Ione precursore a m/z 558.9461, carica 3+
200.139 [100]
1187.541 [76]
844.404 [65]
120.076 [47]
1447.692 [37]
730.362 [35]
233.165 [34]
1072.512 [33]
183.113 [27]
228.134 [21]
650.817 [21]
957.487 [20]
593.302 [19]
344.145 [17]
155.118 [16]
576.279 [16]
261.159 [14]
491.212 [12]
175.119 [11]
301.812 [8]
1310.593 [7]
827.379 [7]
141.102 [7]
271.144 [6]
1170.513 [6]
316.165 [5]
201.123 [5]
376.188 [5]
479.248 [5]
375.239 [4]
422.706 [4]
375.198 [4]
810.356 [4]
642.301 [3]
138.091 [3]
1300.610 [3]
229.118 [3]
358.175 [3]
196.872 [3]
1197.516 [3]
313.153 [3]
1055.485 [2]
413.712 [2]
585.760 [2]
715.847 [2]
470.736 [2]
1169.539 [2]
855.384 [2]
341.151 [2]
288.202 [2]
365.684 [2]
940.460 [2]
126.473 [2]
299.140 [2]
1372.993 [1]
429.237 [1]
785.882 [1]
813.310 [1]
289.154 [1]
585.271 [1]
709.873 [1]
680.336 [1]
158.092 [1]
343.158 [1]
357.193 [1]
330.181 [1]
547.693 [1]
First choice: NLFLDDINHW(diox)SLR (very likely, 90%)
Chemical formula: C75H111N21O23
Theoretical neutral mass: 1673.8162 Da
Error: +0.2 ppm
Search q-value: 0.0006
From protein: DUF7907 domain-containing protein (SMACR_09233, A0A8S8ZDT7)
Position in protein: 53-65
Measured neutral mass: 1673.816 Da
Residues the ladder does not order: N1-L2, W10-S11
Peak identities: y1-NH3 (158.092); y1 (175.119); internal-SL-H2O (183.113); a2 (200.139); internal-SL (201.123); b2 (228.134); internal-LD (229.118); internal-LF-CO (233.165); internal-LF (261.159); y2 (288.202); internal-DIN (343.158); internal-LDD (344.145); b3-H2O (357.193); b3-NH3 (358.175); y5^2 (365.684); b3 (375.198); internal-FLD (376.188); y6^2 (422.706); y7-NH3^2 (470.736); y7^2 (479.248); internal-FLDD (491.212); y4-NH3 (576.279); y9-H2O^2 (585.271); y9-NH3^2 (585.760); y4 (593.302); y10^2 (650.817); y5 (730.362); y6-NH3 (827.379); y6 (844.404); y7-NH3 (940.460); y7 (957.487); y8-NH3 (1055.485); y8 (1072.512); y9-H2O (1169.539); y9-NH3 (1170.513); y9 (1187.541); y11 (1447.692)

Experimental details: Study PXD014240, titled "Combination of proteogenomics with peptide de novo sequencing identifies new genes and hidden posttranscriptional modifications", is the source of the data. Material from Sordaria macrospora was analysed. Conditions of this sample: strain: R19027 (wild type); genotype: wild type; genome: PRJNA391581; material: mycelium; time: 7 days; medium: BMM liquid medium; method: trypsin digestion, pH 8. Digested with trypsin.